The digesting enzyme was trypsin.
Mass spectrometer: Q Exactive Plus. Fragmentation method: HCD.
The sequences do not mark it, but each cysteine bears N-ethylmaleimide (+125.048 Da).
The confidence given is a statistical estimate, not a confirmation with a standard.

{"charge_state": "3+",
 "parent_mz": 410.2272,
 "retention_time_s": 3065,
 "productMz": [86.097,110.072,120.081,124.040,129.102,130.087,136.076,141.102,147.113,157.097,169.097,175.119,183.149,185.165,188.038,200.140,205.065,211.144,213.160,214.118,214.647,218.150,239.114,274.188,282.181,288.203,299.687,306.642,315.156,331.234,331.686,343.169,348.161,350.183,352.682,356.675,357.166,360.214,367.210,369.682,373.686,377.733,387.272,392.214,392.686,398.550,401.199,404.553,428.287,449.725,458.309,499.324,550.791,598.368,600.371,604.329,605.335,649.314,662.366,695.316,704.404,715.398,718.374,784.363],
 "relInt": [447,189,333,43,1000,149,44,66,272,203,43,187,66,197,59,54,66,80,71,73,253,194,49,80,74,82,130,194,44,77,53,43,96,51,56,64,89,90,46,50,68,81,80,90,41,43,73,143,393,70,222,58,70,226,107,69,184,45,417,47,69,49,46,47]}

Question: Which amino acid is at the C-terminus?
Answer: K = lysine.

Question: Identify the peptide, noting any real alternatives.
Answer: KTHFDTAPLAK
Certainty: 99%

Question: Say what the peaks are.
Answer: {"86.097": "imm. L/I", "110.072": "imm. H", "120.081": "imm. F", "129.102": "y1-H2O", "130.087": "y1-NH3", "141.102": "internal-AP-CO", "147.113": "y1", "169.097": "internal-AP", "183.149": "internal-PL-CO", "200.140": "y2-H2O", "211.144": "internal-PL", "214.647": "y4++", "218.150": "y2", "239.114": "internal-TH", "282.181": "internal-APL", "306.642": "b5-NH3++", "315.156": "b5++", "331.234": "y3", "350.183": "b3-NH3", "356.675": "b6-H2O++", "357.166": "b6-NH3++", "367.210": "b3", "392.686": "b7-NH3++", "401.199": "b7++", "404.553": "prec-NH3+++", "428.287": "y4", "449.725": "b8++", "499.324": "y5", "550.791": "y10++", "600.371": "y6", "715.398": "y7", "784.363": "b7-NH3"}
Probable co-eluting peptide: GVGM[Oxidation]AIVR, charge 2, m/z 409.73; its peaks: b2 157.097, y1 175.119, b3 214.118, y2 274.188, y3 387.272, y4 458.309, y6 662.366